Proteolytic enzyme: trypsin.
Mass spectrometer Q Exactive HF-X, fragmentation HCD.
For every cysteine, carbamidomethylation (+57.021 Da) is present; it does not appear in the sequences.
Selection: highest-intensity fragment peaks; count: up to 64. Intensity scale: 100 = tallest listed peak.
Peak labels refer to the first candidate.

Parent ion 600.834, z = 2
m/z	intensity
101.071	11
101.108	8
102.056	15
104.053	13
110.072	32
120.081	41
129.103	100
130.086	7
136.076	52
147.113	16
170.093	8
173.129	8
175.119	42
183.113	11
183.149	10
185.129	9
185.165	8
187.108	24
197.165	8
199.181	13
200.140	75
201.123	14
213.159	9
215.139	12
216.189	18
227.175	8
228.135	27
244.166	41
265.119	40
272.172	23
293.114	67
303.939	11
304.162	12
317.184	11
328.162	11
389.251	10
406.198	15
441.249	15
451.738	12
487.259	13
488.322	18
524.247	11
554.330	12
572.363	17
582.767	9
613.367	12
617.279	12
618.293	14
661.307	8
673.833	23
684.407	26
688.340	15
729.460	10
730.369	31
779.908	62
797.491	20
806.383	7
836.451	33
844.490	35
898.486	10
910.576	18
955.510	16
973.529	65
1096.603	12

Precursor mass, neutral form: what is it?
Computed: 1199.653 Da. Method: (m/z − 1.00728) × 2.

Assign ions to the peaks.
y1+ at 175.119, y4+ at 488.322, y6+ at 729.460, y7+ at 844.490, y8+ at 973.529, b2+ at 228.135, y8-H2O+ at 955.510, a2+ at 200.140, immonium Q at 101.071, immonium E at 102.056

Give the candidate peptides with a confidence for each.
{"NLEDQITLVR": "99%"}

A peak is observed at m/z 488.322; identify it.
m/z 488.322 = y4+; the last 4 residues (TLVR), charge 1+.

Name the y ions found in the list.
y1, y4, y6, y7 and y8.